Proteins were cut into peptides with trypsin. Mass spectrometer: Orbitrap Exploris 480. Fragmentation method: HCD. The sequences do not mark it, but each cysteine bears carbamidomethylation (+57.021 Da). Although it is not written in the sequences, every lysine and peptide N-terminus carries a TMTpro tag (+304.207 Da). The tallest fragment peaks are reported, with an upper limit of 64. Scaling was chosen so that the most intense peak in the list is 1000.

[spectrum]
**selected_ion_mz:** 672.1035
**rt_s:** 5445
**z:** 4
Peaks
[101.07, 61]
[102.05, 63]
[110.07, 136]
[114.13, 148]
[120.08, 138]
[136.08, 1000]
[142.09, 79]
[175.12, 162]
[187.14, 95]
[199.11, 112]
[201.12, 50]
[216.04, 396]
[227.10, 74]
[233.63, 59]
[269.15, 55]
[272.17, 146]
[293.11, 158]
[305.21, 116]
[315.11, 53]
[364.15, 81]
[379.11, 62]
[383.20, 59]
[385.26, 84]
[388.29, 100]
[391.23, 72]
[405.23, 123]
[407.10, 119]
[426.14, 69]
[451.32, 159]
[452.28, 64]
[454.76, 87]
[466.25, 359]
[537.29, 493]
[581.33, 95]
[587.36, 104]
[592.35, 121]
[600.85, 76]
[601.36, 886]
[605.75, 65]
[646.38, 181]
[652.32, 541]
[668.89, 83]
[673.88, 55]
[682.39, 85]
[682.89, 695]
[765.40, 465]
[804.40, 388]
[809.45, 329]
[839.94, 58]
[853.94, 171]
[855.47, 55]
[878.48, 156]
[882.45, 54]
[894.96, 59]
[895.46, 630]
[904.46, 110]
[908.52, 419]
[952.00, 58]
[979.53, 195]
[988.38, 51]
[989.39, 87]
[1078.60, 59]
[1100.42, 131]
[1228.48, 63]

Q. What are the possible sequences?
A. FETSKYY[Phospho]VTIIDAPGHR (0.95)

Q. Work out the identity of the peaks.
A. 102.05 = imm. E, 110.07 = imm. H, 120.08 = imm. F, 136.08 = imm. Y, 175.12 = y1, 201.12 = int(VT), 216.04 = imm. Y(ph), 233.63 = y4²⁺, 269.15 = y5²⁺, 305.21 = tag ion, 379.11 = int(YY[Phospho]-CO), 383.20 = y7²⁺, 407.10 = int(YY[Phospho]), 452.28 = b1, 466.25 = y4, 537.29 = y5, 581.33 = b2, 592.35 = b5-H2O²⁺, 601.36 = b5²⁺, 652.32 = y6, 673.88 = b6-H2O²⁺, 682.89 = b6²⁺, 765.40 = y7, 804.40 = b7²⁺, 853.94 = b8²⁺, 878.48 = y8, 895.46 = b9-H2O²⁺, 904.46 = b9²⁺, 952.00 = b10-H2O²⁺, 979.53 = y9, 1078.60 = y10

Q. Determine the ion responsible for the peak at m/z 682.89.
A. Identity of m/z 682.89: b6²⁺ - the first 6 residues (FETSKY), charge 2+.